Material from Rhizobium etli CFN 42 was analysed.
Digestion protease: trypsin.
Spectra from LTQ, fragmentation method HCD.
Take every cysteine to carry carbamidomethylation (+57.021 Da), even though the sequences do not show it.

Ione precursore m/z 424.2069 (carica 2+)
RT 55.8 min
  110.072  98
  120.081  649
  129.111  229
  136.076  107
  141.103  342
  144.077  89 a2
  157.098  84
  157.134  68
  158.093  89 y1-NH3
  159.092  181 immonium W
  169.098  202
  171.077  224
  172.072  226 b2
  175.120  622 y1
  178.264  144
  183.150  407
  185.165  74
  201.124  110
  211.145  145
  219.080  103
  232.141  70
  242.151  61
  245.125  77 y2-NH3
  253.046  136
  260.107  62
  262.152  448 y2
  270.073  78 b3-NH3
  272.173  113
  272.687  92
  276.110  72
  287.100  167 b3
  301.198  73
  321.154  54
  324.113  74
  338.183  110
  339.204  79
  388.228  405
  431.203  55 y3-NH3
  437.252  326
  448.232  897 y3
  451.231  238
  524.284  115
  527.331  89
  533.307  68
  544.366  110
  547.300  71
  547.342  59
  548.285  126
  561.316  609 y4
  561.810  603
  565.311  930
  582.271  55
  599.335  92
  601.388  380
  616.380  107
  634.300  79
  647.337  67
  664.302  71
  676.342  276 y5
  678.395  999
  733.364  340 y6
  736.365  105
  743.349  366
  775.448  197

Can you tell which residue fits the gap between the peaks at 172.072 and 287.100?
The difference is 115.028, which corresponds to aspartate (D), residue mass 115.027.

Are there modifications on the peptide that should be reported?
No reportable modification.

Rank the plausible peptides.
{"NGDIWSR": 0.99}

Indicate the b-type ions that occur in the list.
b2 and b3.

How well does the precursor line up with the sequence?
Expected m/z 424.2065; deviation +1.0 ppm.